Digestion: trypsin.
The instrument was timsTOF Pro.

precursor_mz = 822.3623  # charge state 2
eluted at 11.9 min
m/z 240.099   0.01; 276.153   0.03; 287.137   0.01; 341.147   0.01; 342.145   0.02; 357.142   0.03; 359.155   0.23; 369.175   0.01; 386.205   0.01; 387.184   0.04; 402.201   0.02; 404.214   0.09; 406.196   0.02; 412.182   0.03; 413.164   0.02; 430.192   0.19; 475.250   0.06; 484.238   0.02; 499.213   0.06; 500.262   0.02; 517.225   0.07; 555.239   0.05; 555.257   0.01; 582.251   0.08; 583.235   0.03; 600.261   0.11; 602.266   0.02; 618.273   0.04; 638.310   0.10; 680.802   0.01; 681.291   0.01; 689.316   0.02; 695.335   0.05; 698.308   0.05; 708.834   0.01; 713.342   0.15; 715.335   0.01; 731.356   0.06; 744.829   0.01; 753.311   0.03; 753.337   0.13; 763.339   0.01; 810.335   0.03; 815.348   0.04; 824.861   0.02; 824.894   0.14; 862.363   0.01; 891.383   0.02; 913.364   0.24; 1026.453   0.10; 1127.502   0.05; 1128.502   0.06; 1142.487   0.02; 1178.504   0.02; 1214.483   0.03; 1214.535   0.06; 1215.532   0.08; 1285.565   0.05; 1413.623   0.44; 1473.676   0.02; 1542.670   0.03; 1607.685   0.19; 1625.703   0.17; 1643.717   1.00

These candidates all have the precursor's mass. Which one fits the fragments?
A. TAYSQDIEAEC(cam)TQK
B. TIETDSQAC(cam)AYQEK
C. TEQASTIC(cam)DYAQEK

Option C.

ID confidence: 0.99
Identified fragments:
276.153,y2
287.137,internal QAS
341.147,b3-H2O
359.155,b3
386.205,y3-H2O
387.184,y3-NH3
404.214,y3
412.182,b4-H2O
413.164,b4-NH3
430.192,b4
475.250,y4
499.213,b5-H2O
517.225,b5
555.257,y9-H2O++
600.261,b6-H2O
618.273,b6
638.310,y5
698.308,y12-H2O++
713.342,b7-H2O
731.356,b7
753.337,y6
891.383,b8
913.364,y7
1026.453,y8
1127.502,y9
1128.502,y9 isotope
1214.535,y10
1215.532,y10 isotope
1285.565,y11
1413.623,y12
1542.670,y13
1643.717,precursor